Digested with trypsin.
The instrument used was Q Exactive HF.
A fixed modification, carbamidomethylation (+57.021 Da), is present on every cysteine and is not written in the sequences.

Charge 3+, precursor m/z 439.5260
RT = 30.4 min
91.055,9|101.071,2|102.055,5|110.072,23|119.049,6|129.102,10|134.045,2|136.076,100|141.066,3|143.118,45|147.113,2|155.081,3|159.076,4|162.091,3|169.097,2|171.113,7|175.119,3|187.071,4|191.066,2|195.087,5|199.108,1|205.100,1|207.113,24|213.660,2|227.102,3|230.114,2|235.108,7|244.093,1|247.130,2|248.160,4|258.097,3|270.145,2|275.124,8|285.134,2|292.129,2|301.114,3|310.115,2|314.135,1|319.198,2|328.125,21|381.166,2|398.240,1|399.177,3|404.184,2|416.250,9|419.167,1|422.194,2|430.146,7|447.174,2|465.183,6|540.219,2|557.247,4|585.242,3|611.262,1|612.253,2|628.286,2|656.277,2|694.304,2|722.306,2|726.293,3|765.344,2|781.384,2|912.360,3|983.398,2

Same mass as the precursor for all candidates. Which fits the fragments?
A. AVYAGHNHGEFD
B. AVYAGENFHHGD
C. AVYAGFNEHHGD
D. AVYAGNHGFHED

(B)

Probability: 99%
Peaks accounted for: y1 = 134.045 | y2 = 191.066 | y3 = 328.125 | y4 = 465.183 | y5 = 612.253 | y6 = 726.293 | y8 = 912.360 | y9 = 983.398 | b2 = 171.113 | y3-H2O = 310.115 | y4-H2O = 447.174 | y7-H2O^2 = 419.167 | a2 = 143.118 | int. GE-CO = 159.076 | int. GE = 187.071 | int. HG = 195.087 | int. YA-CO = 207.113 | int. YA = 235.108 | int. EN = 244.093 | int. HH-CO = 247.130 | int. HH = 275.124 | int. FH = 285.134 | int. YAG = 292.129 | int. GEN = 301.114 | int. NFH = 399.177 | int. FHH = 422.194 | E immonium = 102.055 | H immonium = 110.072 | Y immonium = 136.076